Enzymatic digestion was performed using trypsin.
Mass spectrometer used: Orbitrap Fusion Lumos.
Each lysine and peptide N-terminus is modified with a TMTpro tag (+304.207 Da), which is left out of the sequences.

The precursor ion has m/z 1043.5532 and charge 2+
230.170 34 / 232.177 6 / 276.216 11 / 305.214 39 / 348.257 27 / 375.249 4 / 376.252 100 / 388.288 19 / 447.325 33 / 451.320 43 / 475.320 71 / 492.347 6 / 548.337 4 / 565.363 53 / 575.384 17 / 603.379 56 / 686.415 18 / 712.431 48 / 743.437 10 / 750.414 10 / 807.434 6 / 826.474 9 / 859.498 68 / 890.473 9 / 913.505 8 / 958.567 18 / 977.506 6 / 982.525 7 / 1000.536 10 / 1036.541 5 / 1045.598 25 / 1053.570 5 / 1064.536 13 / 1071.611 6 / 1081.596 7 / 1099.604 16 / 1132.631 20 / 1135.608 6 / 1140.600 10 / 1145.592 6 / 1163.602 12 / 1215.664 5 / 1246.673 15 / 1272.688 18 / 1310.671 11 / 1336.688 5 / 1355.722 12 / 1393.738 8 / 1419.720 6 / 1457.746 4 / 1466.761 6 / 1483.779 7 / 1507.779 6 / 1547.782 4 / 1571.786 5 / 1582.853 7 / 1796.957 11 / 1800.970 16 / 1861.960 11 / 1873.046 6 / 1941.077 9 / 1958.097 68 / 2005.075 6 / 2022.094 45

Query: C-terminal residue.
The residue is lysine (K).

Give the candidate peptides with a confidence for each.
AVQM[+15.9949]GM[+15.9949]SSVFFNK, 99%

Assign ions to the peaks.
451.320 y(1)
565.363 y(2)
712.431 y(3)
859.498 y(4)
958.567 y(5)
1045.598 y(6)
1132.631 y(7)
1336.688 y(9)
376.252 b(1)
475.320 b(2)
603.379 b(3)
750.414 b(4)
807.434 b(5)
548.337 y(2)-NH3
1215.664 y(8)-CH4SO
1272.688 y(9)-CH4SO
1419.720 y(10)-CH4SO
1547.782 y(11)-CH4SO
686.415 b(4)-CH4SO
743.437 b(5)-CH4SO
890.473 b(6)-CH4SO
977.506 b(7)-CH4SO
1064.536 b(8)-CH4SO
1163.602 b(9)-CH4SO
1310.671 b(10)-CH4SO
1457.746 b(11)-CH4SO
1571.786 b(12)-CH4SO
348.257 a(1)
447.325 a(2)
575.384 a(3)
305.214 tag ion

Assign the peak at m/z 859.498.
For m/z 859.498, the assignment is y(4): the last 4 residues (FFNK), charge 1+.

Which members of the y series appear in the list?
y1, y2, y3, y4, y5, y6, y7 and y9.

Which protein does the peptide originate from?
Cytosolic 10-formyltetrahydrofolate dehydrogenase (Aldh1l1, Q8R0Y6), residues 691 to 703.

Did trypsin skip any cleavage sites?
None were missed.